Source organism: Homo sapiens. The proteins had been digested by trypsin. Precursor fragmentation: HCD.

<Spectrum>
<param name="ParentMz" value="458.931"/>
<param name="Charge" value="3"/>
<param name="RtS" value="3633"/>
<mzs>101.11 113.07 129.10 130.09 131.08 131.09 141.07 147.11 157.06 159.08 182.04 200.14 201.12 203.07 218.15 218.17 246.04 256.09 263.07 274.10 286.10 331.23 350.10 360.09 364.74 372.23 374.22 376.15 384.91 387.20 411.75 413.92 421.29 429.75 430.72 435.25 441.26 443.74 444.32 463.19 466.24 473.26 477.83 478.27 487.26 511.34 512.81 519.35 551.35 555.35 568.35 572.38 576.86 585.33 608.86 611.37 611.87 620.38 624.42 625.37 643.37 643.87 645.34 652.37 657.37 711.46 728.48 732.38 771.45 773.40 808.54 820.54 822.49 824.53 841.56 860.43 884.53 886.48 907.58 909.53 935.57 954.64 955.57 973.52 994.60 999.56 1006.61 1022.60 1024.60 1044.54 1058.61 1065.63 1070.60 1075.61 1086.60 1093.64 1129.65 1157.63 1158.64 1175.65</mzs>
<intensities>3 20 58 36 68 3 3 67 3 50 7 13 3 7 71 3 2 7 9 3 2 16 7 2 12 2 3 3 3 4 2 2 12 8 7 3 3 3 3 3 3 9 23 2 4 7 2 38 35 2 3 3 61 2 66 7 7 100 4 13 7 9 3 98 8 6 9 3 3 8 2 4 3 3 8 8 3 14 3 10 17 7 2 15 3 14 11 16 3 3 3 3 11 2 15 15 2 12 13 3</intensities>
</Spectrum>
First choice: ASDM[Oxidation]LIRQLLAK
Match confidence: firm
Alternative assignments: nothing close
Monoisotopic mass: 1373.7701 Da
Bonds covered: 11 of 11
Protein match: RNA-binding protein 25 (RBM25, P49756)
Residues: 98-109
Organism: Homo sapiens
Precursor neutral mass: 1373.771 Da
Explained peaks:
620.38: y11-CH4SO++
652.37: y11++
218.15: y2+
131.08: a2+
147.11: y1+
608.86: y10++
576.86: y10-CH4SO++
129.10: y1-H2O+
159.08: b2+
519.35: y9-CH4SO++
130.09: y1-NH3+
551.35: y9++
477.83: y8++
331.23: y3+
1093.64: b10-CH4SO+
200.14: y2-H2O+
1158.64: b10+ iso1
421.29: y7++
1157.63: b10+
364.74: y6++
643.87: y11-NH3++
263.07: internal DM[Oxidation]
728.48: y6+
841.56: y7+
954.64: y8+
256.09: b3-H2O+
511.34: internal LIRQ
203.07: internal SD
350.10: internal SDM[Oxidation]
643.37: y11-H2O++
711.46: y6-NH3+
131.09: y1-NH3+ iso1
101.11: imm. K
141.07: b2-H2O+
435.25: y11+++
824.53: y7-NH3+
201.12: y2-NH3+
572.38: y5+
466.24: b8++
1044.54: b9+
376.15: internal DM[Oxidation]L
444.32: y4+
274.10: b3+
463.19: internal SDM[Oxidation]L
555.35: y5-NH3+
1129.65: a10+